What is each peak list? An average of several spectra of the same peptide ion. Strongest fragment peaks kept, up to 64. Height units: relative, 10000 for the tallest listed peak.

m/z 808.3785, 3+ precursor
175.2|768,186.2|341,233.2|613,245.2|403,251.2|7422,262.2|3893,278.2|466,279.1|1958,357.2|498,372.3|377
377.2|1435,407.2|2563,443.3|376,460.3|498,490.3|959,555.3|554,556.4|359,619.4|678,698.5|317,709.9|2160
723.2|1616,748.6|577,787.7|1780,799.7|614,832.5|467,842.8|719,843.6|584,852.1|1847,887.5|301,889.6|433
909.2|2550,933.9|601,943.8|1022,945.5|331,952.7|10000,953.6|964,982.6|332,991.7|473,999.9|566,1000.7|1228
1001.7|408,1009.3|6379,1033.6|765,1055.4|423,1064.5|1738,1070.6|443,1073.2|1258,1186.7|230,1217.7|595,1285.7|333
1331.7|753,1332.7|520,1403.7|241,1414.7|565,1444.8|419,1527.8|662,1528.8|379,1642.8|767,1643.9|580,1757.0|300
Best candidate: DYQLSNEEINALREEEIDDK
Posterior probability: 99%
Other candidates: none close
Theoretical neutral mass: 2422.1136 Da | Share of listed intensity explained: 71% | Residues the ladder does not order: D1-Y2, A11-L12, R13-E15, D19-K20
Fragment annotation: 245.2 is y2-NH3; 251.2 is a2; 262.2 is y2; 279.1 is b2; 377.2 is y3; 407.2 is b3; 490.3 is y4; 619.4 is y5; 709.9 is y18-H2O(3+); 723.2 is y12(2+); 787.7 is y13(2+); 852.1 is y14(2+); 909.2 is y15(2+); 943.8 is y16-H2O(2+) or y16-NH3(2+); 952.7 is y16(2+); 1009.3 is y17(2+); 1033.6 is y8; 1073.2 is y18(2+); 1217.7 is y10; 1331.7 is y11; 1332.7 is y11 iso1; 1444.8 is y12

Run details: The origin of the sample is Zea mays. The technique used to fragment the peptides was HCD. Fragment tolerance: 0.5 m/z.